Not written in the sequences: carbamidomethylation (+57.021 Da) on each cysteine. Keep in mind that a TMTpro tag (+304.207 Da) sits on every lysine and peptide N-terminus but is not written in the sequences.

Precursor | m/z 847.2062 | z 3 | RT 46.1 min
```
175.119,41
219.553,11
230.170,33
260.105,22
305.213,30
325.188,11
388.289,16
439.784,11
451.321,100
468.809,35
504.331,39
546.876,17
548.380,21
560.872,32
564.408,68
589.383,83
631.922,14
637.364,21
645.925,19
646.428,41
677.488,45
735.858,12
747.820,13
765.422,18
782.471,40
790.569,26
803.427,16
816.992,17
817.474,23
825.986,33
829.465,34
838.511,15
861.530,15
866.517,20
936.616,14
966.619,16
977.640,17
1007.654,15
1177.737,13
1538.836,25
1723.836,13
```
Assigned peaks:
451.321  y1
589.383  b7++
564.408  y2
677.488  y3
782.471  b11++
504.331  b5++
468.809  b4++
825.986  b12++
560.872  b6++
305.213  intact tag
790.569  y4
817.474  b12-NH3++
866.517  b13-H2O++
645.925  b8++
816.992  b12-H2O++
1007.654  b5
936.616  b4
1177.737  b7
Peptide matches:
  KGAAALGIGTDSVILIK	99%
Mods: only the fixed ones | Elemental formula: C97[13C]21H206N22[15N]6O31 | Mass error: +1.5 ppm | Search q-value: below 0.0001 | Taxon: Mus musculus | Precursor neutral mass: 2538.597 Da | Order not shown by the fragments: K1-A4, G9-D11

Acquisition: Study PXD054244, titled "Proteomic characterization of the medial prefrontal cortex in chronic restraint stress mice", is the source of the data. Taxonomy: Mus musculus. Sample conditions: material: medial prefrontal cortex. Proteolysis was carried out with trypsin. Acquired on Orbitrap Fusion Lumos.